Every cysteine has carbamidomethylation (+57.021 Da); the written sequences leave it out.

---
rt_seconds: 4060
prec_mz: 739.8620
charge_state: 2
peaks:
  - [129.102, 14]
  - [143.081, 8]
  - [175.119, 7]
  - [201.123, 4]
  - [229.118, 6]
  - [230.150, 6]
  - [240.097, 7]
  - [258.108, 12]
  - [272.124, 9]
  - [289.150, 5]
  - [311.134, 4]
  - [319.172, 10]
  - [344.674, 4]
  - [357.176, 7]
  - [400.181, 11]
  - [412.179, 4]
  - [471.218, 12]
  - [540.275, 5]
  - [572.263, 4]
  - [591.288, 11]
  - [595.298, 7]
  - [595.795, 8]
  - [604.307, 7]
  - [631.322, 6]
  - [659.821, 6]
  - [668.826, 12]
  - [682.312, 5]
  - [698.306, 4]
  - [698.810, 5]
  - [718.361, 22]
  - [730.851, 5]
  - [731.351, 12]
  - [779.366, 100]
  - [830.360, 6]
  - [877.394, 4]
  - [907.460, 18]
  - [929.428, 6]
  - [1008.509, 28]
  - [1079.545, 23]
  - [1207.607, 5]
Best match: [+43.0058]-VEQATKPSFESGR (prob. 99%)
Elemental formula: C62H99N19O23
Error: -4.5 ppm
Intensity explained: 75%
Bond coverage: 9 of 12
Organism: Homo sapiens
Neutral mass: 1477.709 Da
Peak identities:
ion	m/z
b1	143.081
y1	175.119
internal-TK	230.150
internal-EQ-H2O	240.097
internal-EQ	258.108
b2	272.124
y3	319.172
b3	400.181
b4	471.218
y10^2	540.275
b5	572.263
y11-H2O^2	595.298
y11-NH3^2	595.795
y11^2	604.307
y12-H2O^2	659.821
y12^2	668.826
y6	682.312
prec-H2O^2	730.851
prec-NH3^2	731.351
y7	779.366
y8	907.460
y9	1008.509
y10	1079.545
y11	1207.607

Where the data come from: The origin of the sample is Homo sapiens. Digestion of the proteins employed trypsin. Which fragmentation method? HCD.